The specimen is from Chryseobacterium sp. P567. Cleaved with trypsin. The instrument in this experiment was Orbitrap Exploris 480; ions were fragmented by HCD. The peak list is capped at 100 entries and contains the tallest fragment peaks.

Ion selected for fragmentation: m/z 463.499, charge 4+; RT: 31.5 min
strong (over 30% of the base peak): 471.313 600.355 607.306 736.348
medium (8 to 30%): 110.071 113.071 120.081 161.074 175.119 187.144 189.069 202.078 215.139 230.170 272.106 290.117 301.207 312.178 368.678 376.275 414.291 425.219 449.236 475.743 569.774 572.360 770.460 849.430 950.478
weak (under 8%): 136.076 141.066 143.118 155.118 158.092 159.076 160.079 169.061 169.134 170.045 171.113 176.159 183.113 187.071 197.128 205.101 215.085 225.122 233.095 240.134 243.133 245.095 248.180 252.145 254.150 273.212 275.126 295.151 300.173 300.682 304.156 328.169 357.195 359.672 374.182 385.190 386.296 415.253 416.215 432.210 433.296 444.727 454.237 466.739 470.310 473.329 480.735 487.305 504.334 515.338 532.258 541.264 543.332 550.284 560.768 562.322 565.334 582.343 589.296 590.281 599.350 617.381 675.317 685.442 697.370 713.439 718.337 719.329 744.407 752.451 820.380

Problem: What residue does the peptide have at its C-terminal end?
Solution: Arginine, symbol R.

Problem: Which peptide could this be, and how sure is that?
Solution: [+229.1629]-ALGELGMTLEGTHHR
Reliability: 99%
Next best: none found

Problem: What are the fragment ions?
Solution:
175.119 → y1 +R
312.178 → y2 +H
449.236 → y3 +H
225.122 → y3++
550.284 → y4 +T
607.306 → y5 +G
304.156 → y5++
736.348 → y6 +E
368.678 → y6++
849.430 → y7 +L
425.219 → y7++
950.478 → y8 +T
475.743 → y8++
541.264 → y9++ +M
569.774 → y10++ +G
301.207 → b1 +[+229.1629]-A
414.291 → b2 +L
471.313 → b3 +G
600.355 → b4 +E
713.439 → b5 +L
770.460 → b6 +G
158.092 → y1-NH3
295.151 → y2-NH3
432.210 → y3-NH3
589.296 → y5-H2O
590.281 → y5-NH3
718.337 → y6-H2O
359.672 → y6-H2O++
416.215 → y7-H2O++
466.739 → y8-H2O++
532.258 → y9-H2O++
560.768 → y10-H2O++
582.343 → b4-H2O
752.451 → b6-H2O
273.212 → a1
386.296 → a2
572.360 → a4
685.442 → a5
141.066 → internal GT-H2O
143.118 → internal LG-CO
159.076 → internal GT
161.074 → internal GM-CO
169.061 → internal GE-H2O
171.113 → internal LG
187.071 → internal GE
187.144 → internal TL-CO
189.069 → internal GM
197.128 → internal TL-H2O
205.101 → internal MT-CO
215.085 → internal MT-H2O
215.139 → internal TL
233.095 → internal MT
243.133 → internal EL
272.106 → internal GMT-H2O
275.126 → internal HH
290.117 → internal GMT
110.071 → immonium H
230.170 → tag ion

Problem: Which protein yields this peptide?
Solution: Exonuclease domain-containing protein (EG352_19355, A0AAD0Z3X7, Chryseobacterium indologenes), residues 150 to 164 (shared; other genes: 1).